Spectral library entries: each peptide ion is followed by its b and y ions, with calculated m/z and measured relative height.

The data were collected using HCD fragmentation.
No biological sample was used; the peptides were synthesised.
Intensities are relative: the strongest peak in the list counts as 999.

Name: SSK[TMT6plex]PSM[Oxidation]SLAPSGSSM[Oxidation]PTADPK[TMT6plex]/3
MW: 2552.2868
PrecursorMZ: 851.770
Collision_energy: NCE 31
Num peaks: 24
376.28 58 y1
429.25 154 y6++
473.33 999 y2
475.74 38 b7++
502.77 77 y7++
532.33 173 b3
567.80 115 b9++
588.36 96 y3
659.39 58 y4
710.35 327 y12++
716.41 38 b5
745.87 58 y13++
760.44 58 y5
802.41 38 y14++
848.91 58 b15++
857.49 596 y6
950.48 38 b7
1004.53 38 y7
1063.57 115 b8
1091.56 58 y8
1134.60 538 b9
1419.70 96 y12
1490.74 38 y13
1549.77 38 b14

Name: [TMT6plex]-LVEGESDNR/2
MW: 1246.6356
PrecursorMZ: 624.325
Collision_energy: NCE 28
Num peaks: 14
175.12 80 y1
289.16 999 y2
343.25 110 b1
442.32 100 b2
491.22 100 y4
571.37 100 b3
628.39 30 b4
677.28 90 y6
757.43 100 b5
806.33 40 y7
844.46 20 b6
905.40 80 y8
959.49 559 b7
1073.53 30 b8

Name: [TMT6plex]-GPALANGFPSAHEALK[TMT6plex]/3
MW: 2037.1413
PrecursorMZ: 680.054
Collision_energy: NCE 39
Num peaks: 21
287.19 130 b1
376.28 969 y1
413.75 400 y5++
455.28 360 b3
489.36 519 y2
492.79 60 y7++
541.31 420 y8++
560.40 979 y3
568.37 699 b4
639.40 440 b5
689.44 999 y4
739.88 100 b13++
753.45 200 b6
775.40 80 b14++
810.47 909 b7
826.50 390 y5
897.54 90 y6
957.54 689 b8
984.57 170 y7
1081.62 350 y8
1212.66 130 b11

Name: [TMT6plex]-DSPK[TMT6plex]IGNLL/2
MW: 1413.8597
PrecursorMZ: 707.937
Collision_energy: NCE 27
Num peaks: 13
245.19 20 y2
345.20 500 b1
432.23 200 b2
443.77 100 b4++
492.33 20 y7++
500.32 280 b5++
528.83 90 b6++
529.33 50 y5
585.85 430 b7++
642.39 999 b8++
886.59 20 y6
983.65 80 y7
1070.68 130 y8

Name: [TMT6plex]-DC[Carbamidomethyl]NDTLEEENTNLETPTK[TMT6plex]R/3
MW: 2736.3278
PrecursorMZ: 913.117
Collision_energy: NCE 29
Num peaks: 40
175.12 410 y1
266.69 70 y2++
345.20 340 b1
365.74 280 y4++
416.27 939 y5++
480.79 100 y6++
505.23 100 b2
537.33 210 y7++
594.35 200 y8++
619.27 180 b3
644.87 260 y9++
701.90 400 y10++
730.48 529 y4
734.30 999 b4
766.42 310 y11++
830.94 260 y12++
835.35 609 b5
895.46 230 y13++
948.43 709 b6
952.00 180 y14++
960.57 529 y6
1002.53 699 y15++
1060.04 120 y16++
1073.65 260 y7
1077.47 749 b7
1117.06 90 y17++
1187.69 310 y8
1197.08 220 y18++
1206.51 509 b8
1282.12 490 b18++
1288.74 200 y9
1335.56 460 b9
1402.79 180 y10
1449.60 200 b10
1550.65 90 b11
1660.87 50 y12
1664.69 70 b12
1777.77 50 b13
1789.91 70 y13
1906.82 110 b14

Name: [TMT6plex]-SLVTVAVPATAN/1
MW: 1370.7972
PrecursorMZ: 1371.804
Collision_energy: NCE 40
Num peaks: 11
133.06 30 y1
204.10 20 y2
305.15 10 y3
317.20 519 b1
430.29 769 b2
473.24 20 y5
529.35 749 b3
630.40 999 b4
729.47 440 b5
800.51 290 b6
899.58 20 b7

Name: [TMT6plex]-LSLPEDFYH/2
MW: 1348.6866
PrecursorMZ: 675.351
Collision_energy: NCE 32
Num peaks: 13
156.08 879 y1
319.14 220 y2
343.25 80 b1
430.29 150 b2
466.21 60 y3
543.37 509 b3
581.24 30 y4
769.47 100 b5
807.33 70 y6
884.49 999 b6
1007.45 40 y8
1031.56 699 b7
1194.62 529 b8

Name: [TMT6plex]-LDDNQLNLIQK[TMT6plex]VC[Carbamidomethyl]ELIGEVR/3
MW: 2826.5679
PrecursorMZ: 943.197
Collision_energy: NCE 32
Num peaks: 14
175.12 666 y1
274.19 666 y2
343.25 666 b1
458.28 666 b2
573.31 999 b3
877.51 666 b11++
893.53 333 y13++
927.05 666 b12++
928.49 333 b6
975.49 333 y8
1071.59 333 b14++
1128.13 999 b15++
1185.65 333 y18++
1277.70 333 b18++

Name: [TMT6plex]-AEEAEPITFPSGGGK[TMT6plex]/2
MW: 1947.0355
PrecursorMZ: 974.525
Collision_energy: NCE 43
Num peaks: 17
301.21 609 b1
376.28 200 y1
430.25 719 b2
433.30 140 y2
490.32 140 y3
547.34 200 y4
559.29 999 b3
630.33 539 b4
634.37 120 y5
731.42 649 y6
759.37 539 b5
856.42 160 b6
878.49 100 y7
969.51 60 b7
979.54 70 y8
1070.56 20 b8
1189.68 40 y10

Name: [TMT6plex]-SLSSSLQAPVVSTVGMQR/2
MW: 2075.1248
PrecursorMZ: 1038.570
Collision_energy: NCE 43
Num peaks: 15
175.12 559 y1
317.20 999 b1
430.29 450 b2
491.24 200 y4
517.32 400 b3
590.31 80 y5
604.35 370 b4
691.38 769 b5
778.39 160 y7
804.47 310 b6
932.53 430 b7
1003.56 270 b8
1073.58 260 y10
1144.61 100 y11
1385.78 70 b12